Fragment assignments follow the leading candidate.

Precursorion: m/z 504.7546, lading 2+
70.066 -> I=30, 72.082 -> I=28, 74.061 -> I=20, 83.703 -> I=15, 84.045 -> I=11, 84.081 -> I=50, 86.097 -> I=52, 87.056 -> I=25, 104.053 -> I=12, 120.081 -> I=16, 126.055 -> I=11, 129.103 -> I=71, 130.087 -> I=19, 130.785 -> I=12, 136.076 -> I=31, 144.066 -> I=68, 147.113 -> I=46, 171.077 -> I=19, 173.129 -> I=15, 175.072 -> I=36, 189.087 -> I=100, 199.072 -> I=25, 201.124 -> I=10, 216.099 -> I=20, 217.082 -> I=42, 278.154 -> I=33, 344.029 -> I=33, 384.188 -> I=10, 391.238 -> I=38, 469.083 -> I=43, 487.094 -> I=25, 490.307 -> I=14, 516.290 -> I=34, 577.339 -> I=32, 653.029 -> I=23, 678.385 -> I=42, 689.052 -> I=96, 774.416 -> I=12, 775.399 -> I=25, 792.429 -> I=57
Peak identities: 189.087 -> a2; 129.103 -> y1-H2O; 792.429 -> y7; 86.097 -> immonium L/I; 84.081 -> immonium K-NH3; 147.113 -> y1; 678.385 -> y6; 217.082 -> b2; 391.238 -> y3; 278.154 -> y2; 577.339 -> y5; 72.082 -> immonium V; 87.056 -> immonium N; 775.399 -> y7-NH3; 199.072 -> b2-H2O; 74.061 -> immonium T; 216.099 -> internal TN; 130.087 -> y1-NH3; 490.307 -> y4; 774.416 -> y7-H2O; 104.053 -> immonium M
Proposed peptide: DTNTSVLMK (prob. 0.99)
Mods: none; Chemical formula: C41H73N11O16S; Monoisotopic mass: 1007.4957 Da; Precursor error: -1.1 ppm; Share of listed intensity explained: 59%; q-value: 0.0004

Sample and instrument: Taxonomy: Homo sapiens. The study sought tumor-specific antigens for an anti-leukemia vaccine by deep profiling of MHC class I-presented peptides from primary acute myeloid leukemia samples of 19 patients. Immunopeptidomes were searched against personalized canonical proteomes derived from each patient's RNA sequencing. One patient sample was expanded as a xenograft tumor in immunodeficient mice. Experimental condition: material: leukemic blasts; clinical group: acute myeloid leukemia; extract: MHC class I peptides. Protease: none. The instrument was Q Exactive HF.